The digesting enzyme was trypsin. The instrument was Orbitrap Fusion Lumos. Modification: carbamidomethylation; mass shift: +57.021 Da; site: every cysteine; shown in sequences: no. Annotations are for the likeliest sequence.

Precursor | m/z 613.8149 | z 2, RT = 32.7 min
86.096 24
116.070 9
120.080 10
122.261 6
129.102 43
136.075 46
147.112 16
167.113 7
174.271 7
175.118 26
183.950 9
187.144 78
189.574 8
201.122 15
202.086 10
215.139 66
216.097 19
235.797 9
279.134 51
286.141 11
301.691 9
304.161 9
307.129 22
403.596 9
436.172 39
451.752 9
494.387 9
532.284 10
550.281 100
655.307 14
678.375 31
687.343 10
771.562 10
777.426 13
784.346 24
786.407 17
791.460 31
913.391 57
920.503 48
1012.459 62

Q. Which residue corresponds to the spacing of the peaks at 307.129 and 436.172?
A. The residue mass of glutamate (E) is 129.043, which matches the gap of 129.043.

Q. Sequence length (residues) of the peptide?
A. 9 residues long.

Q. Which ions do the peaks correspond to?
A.
550.28 y4
279.13 a2
920.50 y7
136.08 imm(Y)
436.17 b3
791.46 y6
678.38 y5
175.12 y1
86.10 imm(L/I)
307.13 b2
120.08 imm(F)
532.28 y8^2
451.75 y7-H2O^2

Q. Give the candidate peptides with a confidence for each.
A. YE[Methyl]ELKPMFR
ID confidence: probable

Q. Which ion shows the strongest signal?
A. At m/z 550.281: y4, corresponding to the last 4 residues (PMFR), charge 1+.

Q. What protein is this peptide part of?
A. Peptidylprolyl isomerase (CUC04_10135, A0A2G9ID54), residues 244 to 252; the same sequence is also encoded elsewhere (other genes: 12).